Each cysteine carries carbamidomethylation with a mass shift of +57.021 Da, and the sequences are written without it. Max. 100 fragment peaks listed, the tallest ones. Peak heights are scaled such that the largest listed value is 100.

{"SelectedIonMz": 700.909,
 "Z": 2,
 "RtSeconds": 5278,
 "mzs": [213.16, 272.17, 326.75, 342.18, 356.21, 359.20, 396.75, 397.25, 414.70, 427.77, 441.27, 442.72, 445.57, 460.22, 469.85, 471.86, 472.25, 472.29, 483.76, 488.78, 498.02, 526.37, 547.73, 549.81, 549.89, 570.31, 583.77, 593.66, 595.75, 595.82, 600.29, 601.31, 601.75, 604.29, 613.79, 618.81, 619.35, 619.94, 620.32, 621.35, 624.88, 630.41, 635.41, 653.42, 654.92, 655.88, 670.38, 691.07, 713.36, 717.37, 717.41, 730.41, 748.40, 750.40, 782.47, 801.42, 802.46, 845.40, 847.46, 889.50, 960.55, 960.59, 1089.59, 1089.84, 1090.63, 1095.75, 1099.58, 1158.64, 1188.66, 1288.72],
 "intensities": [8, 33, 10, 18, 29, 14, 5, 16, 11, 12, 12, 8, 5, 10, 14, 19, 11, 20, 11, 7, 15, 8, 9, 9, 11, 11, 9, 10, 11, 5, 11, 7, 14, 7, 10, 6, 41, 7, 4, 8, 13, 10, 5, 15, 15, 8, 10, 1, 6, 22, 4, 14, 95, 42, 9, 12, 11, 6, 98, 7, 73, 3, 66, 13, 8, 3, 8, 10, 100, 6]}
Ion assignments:
m/z 272.17: y2
m/z 359.20: y3
m/z 472.29: y4
m/z 619.35: y5
m/z 748.40: y6
m/z 847.46: y7
m/z 960.55: y8
m/z 1089.59: y9
m/z 1188.66: y10
m/z 213.16: b2
m/z 441.27: b4
m/z 653.42: b6
m/z 782.47: b7
m/z 342.18: y3-NH3
m/z 635.41: b6-H2O
Suggested sequence: IVVELVEFISPR
P(correct): 0.99
Mods: none
Formula: C66H109N15O18
Monoisotopic mass: 1399.8075 Da
Intensity explained: 51%
Cleavages seen: 9 of 11
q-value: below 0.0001
Protein: Peptide-N(4)-(N-acetyl-beta-glucosaminyl)asparagine amidase (NGLY1, E1BKB2)
Location: 440-451
Protein's organism: Bos taurus
Residues the ladder does not order: I1-V2, P11-R12

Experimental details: This one is from Bos taurus. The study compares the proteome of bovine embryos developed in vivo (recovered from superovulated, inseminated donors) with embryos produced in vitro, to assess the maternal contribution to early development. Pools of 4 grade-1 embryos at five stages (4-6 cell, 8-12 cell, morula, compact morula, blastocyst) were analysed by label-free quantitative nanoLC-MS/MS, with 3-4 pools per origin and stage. Experimental condition: material: pool of 4 embryos; time: 8-12 cell stage. Enzyme: trypsin. Source instrument: timsTOF.